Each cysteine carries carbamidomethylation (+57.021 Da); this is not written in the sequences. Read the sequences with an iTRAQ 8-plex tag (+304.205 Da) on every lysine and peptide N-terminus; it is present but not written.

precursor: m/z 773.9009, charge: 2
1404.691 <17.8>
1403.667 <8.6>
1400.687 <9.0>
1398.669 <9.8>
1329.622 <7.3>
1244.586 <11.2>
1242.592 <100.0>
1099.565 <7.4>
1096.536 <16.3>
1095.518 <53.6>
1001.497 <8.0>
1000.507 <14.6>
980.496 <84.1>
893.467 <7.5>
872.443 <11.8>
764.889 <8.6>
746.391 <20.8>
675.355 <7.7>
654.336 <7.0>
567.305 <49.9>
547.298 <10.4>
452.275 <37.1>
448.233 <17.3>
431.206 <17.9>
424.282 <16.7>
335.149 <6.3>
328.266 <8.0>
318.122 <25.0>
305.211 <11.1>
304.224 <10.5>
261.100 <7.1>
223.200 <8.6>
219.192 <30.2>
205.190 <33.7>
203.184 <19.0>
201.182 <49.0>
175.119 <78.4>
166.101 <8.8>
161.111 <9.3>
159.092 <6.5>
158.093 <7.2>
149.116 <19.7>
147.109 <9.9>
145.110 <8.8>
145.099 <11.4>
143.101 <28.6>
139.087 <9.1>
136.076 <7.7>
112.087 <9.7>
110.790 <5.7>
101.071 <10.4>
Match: FDSFAQVLCR (very strong)
PTMs: only the fixed ones; Calculated mass: 1545.7917 Da; Error: -2.8 ppm; Order taken from the database: none
Peak identities:
imm(Q) 101.071
imm(R-NH3) 112.087
y1-NH3 158.093
y1 175.119
whole tag 305.211
y2-NH3 318.122
y2 335.149
a1 424.282
y3-NH3 431.206
y3 448.233
b1 452.275
y4 547.298
b2 567.305
b3 654.336
y5 675.355
y6 746.391
precursor-H2O++ 764.889
b5 872.443
y7 893.467
y8 980.496
b6 1000.507
y9 1095.518
b7 1099.565

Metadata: The peptides come from proteins digested with trypsin. The mass spectrometer was Q Exactive.